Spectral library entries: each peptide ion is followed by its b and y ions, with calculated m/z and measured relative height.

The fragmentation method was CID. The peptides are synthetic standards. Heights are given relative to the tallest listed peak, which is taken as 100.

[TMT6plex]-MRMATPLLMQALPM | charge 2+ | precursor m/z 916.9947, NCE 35
	572.333/3 (b8++)
	637.853/5 (b9++)
	701.882/29 (b10++)
	719.389/1 (b4+)
	737.401/100 (b11++)
	793.943/83 (b12++)
	820.437/4 (b5+)
	842.469/3 (b13++)
	1030.574/2 (b7+)
	1143.658/3 (b8+)
	1274.698/3 (b9+)
	1473.794/2 (b11+)
	1586.878/8 (b12+)

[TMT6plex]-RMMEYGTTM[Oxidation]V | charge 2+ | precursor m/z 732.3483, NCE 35
	265.122/4 (y2+)
	366.169/5 (y3+)
	386.271/5 (b1+)
	467.217/1 (y4+)
	470.733/2 (b5++)
	499.243/3 (b6++)
	517.312/4 (b2+)
	524.238/2 (y5+)
	549.767/11 (b7++)
	600.291/50 (b8++)
	648.352/9 (b3+)
	673.809/100 (b9++)
	687.302/16 (y6+)
	777.395/24 (b4+)
	816.344/2 (y7+)
	940.458/17 (b5+)
	997.480/7 (b6+)
	1078.425/1 (y9+)
	1098.527/14 (b7+)
	1199.575/12 (b8+)

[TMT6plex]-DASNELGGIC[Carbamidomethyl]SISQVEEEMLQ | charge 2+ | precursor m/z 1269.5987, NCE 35
	416.234/4 (b2+)
	520.244/3 (y4+)
	617.309/6 (b4+)
	746.352/29 (b5+)
	778.329/21 (y6+)
	859.436/41 (b6+)
	877.397/4 (y7+)
	916.457/12 (b7+)
	973.479/17 (b8+)
	1005.456/1 (y8+)
	1086.563/100 (b9+)
	1092.488/57 (y9+)
	1205.572/14 (y10+)
	1246.594/42 (b10+)
	1292.604/3 (y11+)
	1333.625/3 (b11+)
	1446.710/82 (b12+)
	1452.635/39 (y12+)
	1533.742/30 (b13+)
	1565.719/3 (y13+)
	1622.740/1 (y14+)
	1661.800/17 (b14+)
	1679.761/13 (y15+)
	1760.869/13 (b15+)
	1792.846/11 (y16+)
	1889.911/13 (b16+)
	1921.888/2 (y17+)

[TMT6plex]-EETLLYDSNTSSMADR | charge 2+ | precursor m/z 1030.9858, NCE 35
	359.213/8 (b1+)
	488.255/18 (b2+)
	492.223/1 (y4+)
	579.255/3 (y5+)
	589.303/23 (b3+)
	666.288/5 (y6+)
	702.387/37 (b4+)
	767.335/5 (y7+)
	787.362/4 (y14++)
	815.471/44 (b5+)
	881.378/5 (y8+)
	968.410/100 (y9+)
	978.535/20 (b6+)
	1083.437/20 (y10+)
	1093.562/76 (b7+)
	1180.594/4 (b8+)
	1246.500/35 (y11+)
	1294.636/5 (b9+)
	1359.584/25 (y12+)
	1395.684/3 (b10+)
	1472.669/10 (y13+)
	1482.716/2 (b11+)
	1569.748/1 (b12+)
	1573.716/12 (y14+)
	1700.789/1 (b13+)
	1702.759/6 (y15+)
	1771.826/1 (b14+)
	1886.853/14 (b15+)

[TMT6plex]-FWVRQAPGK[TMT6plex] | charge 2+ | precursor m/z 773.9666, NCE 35
	301.197/1 (y4++)
	376.276/28 (y1+)
	377.239/23 (b1+)
	433.297/7 (y2+)
	443.277/6 (y6++)
	473.777/2 (b5++)
	492.811/4 (y7++)
	509.295/4 (b6++)
	530.350/100 (y3+)
	557.822/2 (b7++)
	563.318/21 (b2+)
	585.851/16 (y8++)
	601.387/34 (y4+)
	662.386/21 (b3+)
	729.446/29 (y5+)
	818.487/27 (b4+)
	885.547/17 (y6+)
	946.546/18 (b5+)
	984.615/16 (y7+)
	1017.583/57 (b6+)
	1114.636/3 (b7+)
	1170.694/35 (y8+)
	1171.657/25 (b8+)

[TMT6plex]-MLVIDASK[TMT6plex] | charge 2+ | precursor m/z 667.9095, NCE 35
	361.211/24 (b1+)
	376.276/10 (y1+)
	463.308/14 (y2+)
	474.295/39 (b2+)
	534.345/100 (y3+)
	573.363/57 (b3+)
	649.372/35 (y4+)
	686.447/19 (b4+)
	762.456/53 (y5+)
	801.474/87 (b5+)
	861.524/35 (y6+)
	872.511/12 (b6+)
	959.543/7 (b7+)
	974.608/31 (y7+)

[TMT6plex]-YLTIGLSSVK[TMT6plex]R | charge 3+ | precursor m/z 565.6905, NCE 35
	175.119/14 (y1+)
	359.742/9 (y4++)
	393.234/36 (b1+)
	403.258/9 (y5++)
	459.800/9 (y6++)
	488.311/27 (y7++)
	506.318/27 (b2+)
	532.377/14 (y2+)
	544.853/50 (y8++)
	595.377/55 (y9++)
	607.365/41 (b3+)
	631.445/9 (y3+)
	651.919/73 (y10++)
	718.477/9 (y4+)
	720.449/18 (b4+)
	760.976/100 (b10++)
	777.471/77 (b5+)
	805.509/14 (y5+)
	890.555/23 (b6+)
	918.593/5 (y6+)
	975.615/18 (y7+)
	977.587/9 (b7+)

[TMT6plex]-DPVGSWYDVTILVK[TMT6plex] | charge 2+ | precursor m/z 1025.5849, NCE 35
	345.197/40 (b1+)
	376.276/100 (y1+)
	442.250/5 (b2+)
	475.344/20 (y2+)
	508.831/4 (y7++)
	541.318/18 (b3+)
	588.428/36 (y3+)
	598.340/18 (b4+)
	683.403/2 (y9++)
	685.372/30 (b5+)
	701.512/69 (y4+)
	755.429/2 (y11++)
	802.560/34 (y5+)
	804.964/12 (y12++)
	853.490/24 (y13++)
	871.451/29 (b6+)
	901.628/56 (y6+)
	1034.514/12 (b7+)
	1149.541/71 (b8+)
	1179.719/32 (y8+)
	1248.610/37 (b9+)
	1349.657/29 (b10+)
	1365.798/23 (y9+)
	1452.830/11 (y10+)
	1462.742/12 (b11+)
	1509.851/22 (y11+)
	1575.826/32 (b12+)
	1608.920/5 (y12+)
	1674.894/28 (b13+)
	1705.973/47 (y13+)

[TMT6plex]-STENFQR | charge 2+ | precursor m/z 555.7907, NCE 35
	175.119/29 (y1+)
	303.178/9 (y2+)
	317.202/16 (b1+)
	347.169/1 (y5++)
	418.250/23 (b2+)
	450.246/11 (y3+)
	564.289/80 (y4+)
	661.335/100 (b4+)
	693.331/14 (y5+)
	794.379/34 (y6+)
	808.404/86 (b5+)
	936.462/91 (b6+)

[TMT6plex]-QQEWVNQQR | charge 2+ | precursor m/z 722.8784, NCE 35
	303.178/5 (y2+)
	358.229/36 (b1+)
	431.236/10 (y3+)
	486.287/30 (b2+)
	545.279/32 (y4+)
	615.330/96 (b3+)
	644.347/24 (y5+)
	801.409/65 (b4+)
	830.427/100 (y6+)
	900.478/93 (b5+)
	959.469/36 (y7+)
	1014.521/40 (b6+)
	1087.528/72 (y8+)
	1142.579/25 (b7+)
	1270.638/33 (b8+)

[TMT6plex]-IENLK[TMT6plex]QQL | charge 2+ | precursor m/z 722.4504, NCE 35
	343.254/10 (b1+)
	472.297/16 (b2+)
	528.845/19 (b5++)
	551.327/3 (y7++)
	586.340/9 (b3+)
	592.874/27 (b6++)
	656.903/100 (b7++)
	699.424/29 (b4+)
	745.477/10 (y4+)
	858.561/5 (y5+)
	972.604/17 (y6+)
	1056.682/5 (b5+)
	1101.646/21 (y7+)
	1184.740/2 (b6+)

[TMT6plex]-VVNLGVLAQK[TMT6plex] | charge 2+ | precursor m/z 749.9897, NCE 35
	329.239/49 (b1+)
	376.276/37 (y1+)
	428.307/39 (b2+)
	504.334/36 (y2+)
	542.350/58 (b3+)
	575.371/61 (y3+)
	585.874/2 (y9++)
	655.434/60 (b4+)
	688.456/73 (y4+)
	712.456/40 (b5+)
	787.524/20 (y5+)
	811.524/62 (b6+)
	844.545/100 (y6+)
	924.608/43 (b7+)
	957.629/31 (y7+)
	995.645/28 (b8+)
	1071.672/58 (y8+)
	1123.704/19 (b9+)
	1170.741/65 (y9+)

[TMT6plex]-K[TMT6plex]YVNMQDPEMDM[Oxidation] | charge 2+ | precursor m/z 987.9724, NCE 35
	412.121/4 (y3+)
	541.163/1 (y4+)
	587.428/10 (b1+)
	611.855/8 (b6++)
	638.216/35 (y5+)
	669.368/85 (b7++)
	717.894/3 (b8++)
	750.491/8 (b2+)
	753.243/6 (y6+)
	782.416/26 (b9++)
	847.936/13 (b10++)
	849.560/14 (b3+)
	881.302/37 (y7+)
	905.449/29 (b11++)
	963.603/10 (b4+)
	1012.342/7 (y8+)
	1094.643/9 (b5+)
	1126.385/2 (y9+)
	1222.702/19 (b6+)
	1337.729/100 (b7+)
	1388.517/2 (y11+)
	1563.824/2 (b9+)